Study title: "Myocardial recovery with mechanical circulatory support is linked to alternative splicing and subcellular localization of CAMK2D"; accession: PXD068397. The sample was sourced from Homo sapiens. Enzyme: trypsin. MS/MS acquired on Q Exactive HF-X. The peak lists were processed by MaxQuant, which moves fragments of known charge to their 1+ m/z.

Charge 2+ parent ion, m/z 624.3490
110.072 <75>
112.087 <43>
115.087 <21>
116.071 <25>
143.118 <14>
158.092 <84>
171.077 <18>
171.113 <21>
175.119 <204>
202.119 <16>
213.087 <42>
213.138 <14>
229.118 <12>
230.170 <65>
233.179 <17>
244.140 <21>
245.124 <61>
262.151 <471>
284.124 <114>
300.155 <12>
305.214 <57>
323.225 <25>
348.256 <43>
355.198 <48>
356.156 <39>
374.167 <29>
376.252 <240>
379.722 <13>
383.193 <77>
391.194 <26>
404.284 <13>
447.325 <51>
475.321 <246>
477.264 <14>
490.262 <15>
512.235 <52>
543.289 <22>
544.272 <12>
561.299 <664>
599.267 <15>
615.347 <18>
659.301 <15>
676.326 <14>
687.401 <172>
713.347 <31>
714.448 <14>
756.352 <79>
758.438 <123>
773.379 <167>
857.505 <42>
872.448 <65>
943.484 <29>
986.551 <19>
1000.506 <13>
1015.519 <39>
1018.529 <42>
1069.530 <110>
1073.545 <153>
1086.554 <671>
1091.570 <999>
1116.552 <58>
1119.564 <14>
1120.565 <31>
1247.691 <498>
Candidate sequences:
#1 (+304.21)-AVPDAVESR | almost certain, 99%
Calculated monoisotopic mass: 1246.6842 Da | Precursor error: -0.6 ppm | Backbone bonds with an ion: 8 of 8 | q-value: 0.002 | Precursor neutral mass: 1246.683 Da | Order taken from the database: none
Assigned peaks:
175.119: y1 +R
262.151: y2 +S
391.194: y3 +E
490.262: y4 +V
561.299: y5 +A
676.326: y6 +D
773.379: y7 +P
872.448: y8 +V
376.252: b1 +(+304.21)-A
475.321: b2 +V
687.401: b4 +PD
758.438: b5 +A
857.505: b6 +V
986.551: b7 +E
158.092: y1-NH3
244.140: y2-H2O
245.124: y2-NH3
374.167: y3-NH3
543.289: y5-H2O
544.272: y5-NH3
659.301: y6-NH3
756.352: y7-NH3
348.256: a1
447.325: a2
615.347: p-H2O²⁺
1247.691: p
143.118: internal AV-CO
171.113: internal AV
213.087: internal PD
229.118: internal VE
284.124: internal PDA
300.155: internal AVE
383.193: internal VPDA
512.235: internal PDAVE
599.267: internal PDAVES
112.087: imm. R-NH3
305.214: intact tag